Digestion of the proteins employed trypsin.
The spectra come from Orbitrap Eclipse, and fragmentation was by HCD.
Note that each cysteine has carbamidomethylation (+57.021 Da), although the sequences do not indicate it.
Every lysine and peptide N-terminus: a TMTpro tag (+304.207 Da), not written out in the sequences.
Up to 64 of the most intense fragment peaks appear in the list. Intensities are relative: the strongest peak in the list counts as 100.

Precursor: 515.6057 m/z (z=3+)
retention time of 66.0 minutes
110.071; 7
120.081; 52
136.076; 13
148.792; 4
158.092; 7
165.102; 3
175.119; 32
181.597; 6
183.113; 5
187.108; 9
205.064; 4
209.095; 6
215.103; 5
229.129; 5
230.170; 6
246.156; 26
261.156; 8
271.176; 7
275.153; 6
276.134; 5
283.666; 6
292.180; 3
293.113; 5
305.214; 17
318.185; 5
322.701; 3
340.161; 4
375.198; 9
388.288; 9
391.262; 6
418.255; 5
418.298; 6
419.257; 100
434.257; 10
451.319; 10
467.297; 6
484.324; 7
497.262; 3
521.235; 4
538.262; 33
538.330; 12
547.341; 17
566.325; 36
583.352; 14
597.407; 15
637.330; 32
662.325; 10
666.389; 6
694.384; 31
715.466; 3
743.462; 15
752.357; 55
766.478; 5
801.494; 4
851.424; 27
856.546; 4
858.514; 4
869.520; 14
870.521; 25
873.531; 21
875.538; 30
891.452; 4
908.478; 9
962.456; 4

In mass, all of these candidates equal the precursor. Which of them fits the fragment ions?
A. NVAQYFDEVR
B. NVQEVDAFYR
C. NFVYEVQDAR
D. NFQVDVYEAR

Answer: D
In terms of matched b and y ions, the counts are 2 for A, 2 for B, 4 for C and 11 for D.

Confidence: 0.99
Assignments: {"Imm-F": 120.081, "Imm-Y": 136.076, "y1-NH3": 158.092, "y1": 175.119, "internal VD-CO": 187.108, "internal VD": 215.103, "y2-NH3": 229.129, "y2": 246.156, "internal FQ": 276.134, "internal YE": 293.113, "cleaved tag": 305.214, "y3": 375.198, "a1": 391.262, "b1": 419.257, "y4-NH3": 521.235, "y4": 538.262, "a2": 538.330, "b2": 566.325, "y5": 637.330, "a3": 666.389, "b3": 694.384, "y6": 752.357, "y7": 851.424, "b5-NH3": 891.452, "b5": 908.478, "y8-NH3": 962.456}